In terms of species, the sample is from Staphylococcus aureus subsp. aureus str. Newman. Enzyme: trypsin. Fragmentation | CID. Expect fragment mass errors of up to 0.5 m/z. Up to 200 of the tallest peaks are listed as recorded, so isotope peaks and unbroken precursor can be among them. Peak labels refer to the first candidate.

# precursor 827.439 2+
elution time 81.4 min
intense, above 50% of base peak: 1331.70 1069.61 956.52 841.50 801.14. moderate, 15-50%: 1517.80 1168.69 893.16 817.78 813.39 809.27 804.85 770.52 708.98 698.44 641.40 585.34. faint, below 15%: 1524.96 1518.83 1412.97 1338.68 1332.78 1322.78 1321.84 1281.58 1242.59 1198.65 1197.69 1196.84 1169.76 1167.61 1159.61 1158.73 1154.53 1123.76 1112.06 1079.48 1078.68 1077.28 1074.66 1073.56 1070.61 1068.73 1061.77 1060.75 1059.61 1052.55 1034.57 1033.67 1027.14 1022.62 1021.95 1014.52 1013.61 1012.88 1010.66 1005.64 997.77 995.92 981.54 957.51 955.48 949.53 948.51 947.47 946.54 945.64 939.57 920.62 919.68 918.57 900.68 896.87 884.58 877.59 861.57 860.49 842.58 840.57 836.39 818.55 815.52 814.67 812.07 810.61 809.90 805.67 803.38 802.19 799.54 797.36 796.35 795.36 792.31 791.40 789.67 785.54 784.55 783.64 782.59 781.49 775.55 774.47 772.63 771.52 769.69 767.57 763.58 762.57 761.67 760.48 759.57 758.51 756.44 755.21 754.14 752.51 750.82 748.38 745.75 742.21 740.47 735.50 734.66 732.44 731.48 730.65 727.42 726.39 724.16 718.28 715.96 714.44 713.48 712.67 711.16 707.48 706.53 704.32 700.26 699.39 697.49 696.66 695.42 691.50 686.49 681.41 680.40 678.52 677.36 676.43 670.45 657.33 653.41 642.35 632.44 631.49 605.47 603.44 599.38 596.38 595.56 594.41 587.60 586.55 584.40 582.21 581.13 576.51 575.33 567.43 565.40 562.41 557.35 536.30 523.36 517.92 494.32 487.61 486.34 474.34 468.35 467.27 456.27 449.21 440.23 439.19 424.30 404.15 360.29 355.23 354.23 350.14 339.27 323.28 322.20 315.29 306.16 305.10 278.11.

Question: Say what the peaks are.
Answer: 355.23 y3, 456.27 y4, 584.40 y5, 641.40 y6, 770.52 y7, 841.50 y8, 956.52 y9, 1069.61 y10, 1168.69 y11, 1331.70 y12, 1517.80 y13, 759.57 y13++, 323.28 b2, 486.34 b3, 585.34 b4, 698.44 b5, 813.39 b6, 884.58 b7, 1013.61 b8, 1070.61 b9, 1198.65 b10, 735.50 b13++, 468.35 b3-H2O, 680.40 b5-H2O, 795.36 b6-H2O, 557.35 a4, 670.45 a5, 642.35 y6 isotope, 699.39 b5 isotope, 771.52 y7 isotope, 842.58 y8 isotope, 957.51 y9 isotope, 1014.52 b8 isotope, 1169.76 y11 isotope, 1332.78 y12 isotope, 1518.83 y13 isotope

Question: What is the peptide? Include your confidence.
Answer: K(+8.01)WYVIDAEGQTLGR(+10.01)
Assignment confidence: 0.99